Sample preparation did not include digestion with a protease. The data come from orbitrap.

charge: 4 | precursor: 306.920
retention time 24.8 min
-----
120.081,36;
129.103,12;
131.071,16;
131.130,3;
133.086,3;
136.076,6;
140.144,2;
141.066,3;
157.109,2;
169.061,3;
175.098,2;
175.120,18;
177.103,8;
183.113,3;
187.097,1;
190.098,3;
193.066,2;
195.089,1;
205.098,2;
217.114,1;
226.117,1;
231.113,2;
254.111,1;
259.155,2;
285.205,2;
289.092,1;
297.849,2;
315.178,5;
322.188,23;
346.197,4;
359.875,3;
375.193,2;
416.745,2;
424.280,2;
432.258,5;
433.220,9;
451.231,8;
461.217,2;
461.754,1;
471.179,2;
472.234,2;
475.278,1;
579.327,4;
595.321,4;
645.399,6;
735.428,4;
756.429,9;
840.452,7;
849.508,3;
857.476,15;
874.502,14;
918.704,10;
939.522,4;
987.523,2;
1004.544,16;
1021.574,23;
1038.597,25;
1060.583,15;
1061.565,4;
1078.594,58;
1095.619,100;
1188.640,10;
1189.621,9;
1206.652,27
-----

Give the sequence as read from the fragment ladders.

Charge 4+ and m/z 306.920 put the neutral mass of the precursor at 1223.651 Da.

y series (read from the C-terminus; start 19.018, water plus a proton):
y1 175.120: +156.102 = R
y2 322.188: +147.068 = F
y3 451.231: +129.043 = E
y4 579.327: +128.096 = K
y5 735.428: +156.101 = R
y7 1038.597: +303.169 = tentatively F + R, order unknown
y8 1095.619: +57.022 = G
From the last y ion to the intact peptide (MH+): 129.04 = E

Result: EG[303.169]RKEFR, incomplete where a mass is shown.

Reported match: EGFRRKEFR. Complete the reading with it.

303.169 Da is FR, whose residues add up to 303.170.
The whole peptide comes to 1223.652 Da, against 1223.651 measured.

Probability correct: 0.99
Ions assigned:
ion	m/z
immonium F	120.08
y1-H2O	157.11
b2-H2O	169.06
y1	175.12
internal-GF-CO	177.10
internal-GF	205.10
y3-H2O++	217.11
y3++	226.12
internal-RK	285.21
y6+++	297.85
y2	322.19
y3-H2O	433.22
y3	451.23
b4-H2O	472.23
y4	579.33
y5	735.43
b6-H2O	756.43
y6-NH3	874.50
y7-NH3	1021.57
y7	1038.60
y8-NH3	1078.59
y8	1095.62